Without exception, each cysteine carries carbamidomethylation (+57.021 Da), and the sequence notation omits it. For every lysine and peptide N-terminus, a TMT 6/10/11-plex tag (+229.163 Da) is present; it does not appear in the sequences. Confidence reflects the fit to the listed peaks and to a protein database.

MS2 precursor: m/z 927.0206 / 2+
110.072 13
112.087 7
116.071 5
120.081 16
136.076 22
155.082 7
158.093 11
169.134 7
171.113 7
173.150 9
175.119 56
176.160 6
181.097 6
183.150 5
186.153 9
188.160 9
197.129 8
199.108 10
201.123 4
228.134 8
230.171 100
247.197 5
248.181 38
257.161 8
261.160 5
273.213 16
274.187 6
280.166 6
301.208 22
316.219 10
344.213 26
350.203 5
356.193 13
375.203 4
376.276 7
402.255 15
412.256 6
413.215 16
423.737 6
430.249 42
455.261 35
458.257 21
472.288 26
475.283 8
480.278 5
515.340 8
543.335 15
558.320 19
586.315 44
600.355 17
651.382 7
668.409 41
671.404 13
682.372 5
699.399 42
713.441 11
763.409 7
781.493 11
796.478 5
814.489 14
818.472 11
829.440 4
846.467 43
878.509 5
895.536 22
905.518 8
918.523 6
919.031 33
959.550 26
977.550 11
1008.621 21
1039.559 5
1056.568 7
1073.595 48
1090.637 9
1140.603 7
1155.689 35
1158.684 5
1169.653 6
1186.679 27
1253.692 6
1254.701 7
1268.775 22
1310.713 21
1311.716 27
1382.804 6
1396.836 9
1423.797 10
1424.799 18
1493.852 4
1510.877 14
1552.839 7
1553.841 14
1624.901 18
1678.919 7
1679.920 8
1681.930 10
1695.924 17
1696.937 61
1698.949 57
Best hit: AEIGLTYIYGIGPTR
ID confidence: confident, 99%
Modified residues: only the fixed ones
Precursor mass error: -1.7 ppm
Intensity explained: 34%
Backbone bonds with an ion: 12 of 14
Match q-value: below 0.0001
Protein's organism: Synechococcus elongatus
Neutral mass: 1852.027 Da
Order taken from the database: G12-T14
Ions assigned: 112.09: Imm-R-NH3, 136.08: Imm-Y, 158.09: y1-NH3, 175.12: y1, 228.13: internal GIG, 230.17: tag ion, 273.21: a1, 301.21: b1, 356.19: y3-NH3, 402.26: a2, 413.22: y4-NH3, 430.25: b2, 515.34: a3, 543.34: b3, 600.36: b4, 713.44: b5, 763.41: y7, 796.48: b6-H2O, 814.49: b6, 959.55: b7-H2O, 977.55: b7, 1039.56: y9, 1090.64: b8, 1140.60: y10, 1253.69: b9, 1254.70: b9 13C, 1310.71: b10, 1311.72: b10 13C, 1423.80: b11, 1552.84: y14, 1678.92: b14, 1679.92: b14 13C
Probable co-eluting peptide: NNQLFINIPVPTVR [z=2] - 274.19: y2, 458.26: b2, 472.29: y4, 586.32: b3, 668.41: y6, 699.40: b4, 781.49: y7, 846.47: b5, 895.54: y8, 1008.62: y9, 1073.60: b7, 1155.69: y10, 1186.68: b8, 1268.78: y11, 1382.80: b10, 1396.84: y12, 1510.88: y13

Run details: Biological source: Synechococcus elongatus PCC 7942 = FACHB-805. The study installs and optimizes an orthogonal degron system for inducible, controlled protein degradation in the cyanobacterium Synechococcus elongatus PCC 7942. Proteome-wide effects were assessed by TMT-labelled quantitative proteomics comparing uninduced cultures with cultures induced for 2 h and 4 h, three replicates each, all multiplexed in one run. Conditions of this sample: strain: PCC 7942; method: TMT labelling, nanoLC-MS/MS Q Exactive HF-X, HCD DDA; mixed conditions: uninduced, 2 h induced, 4 h induced degron system (3 replicates each). The protease here was trypsin.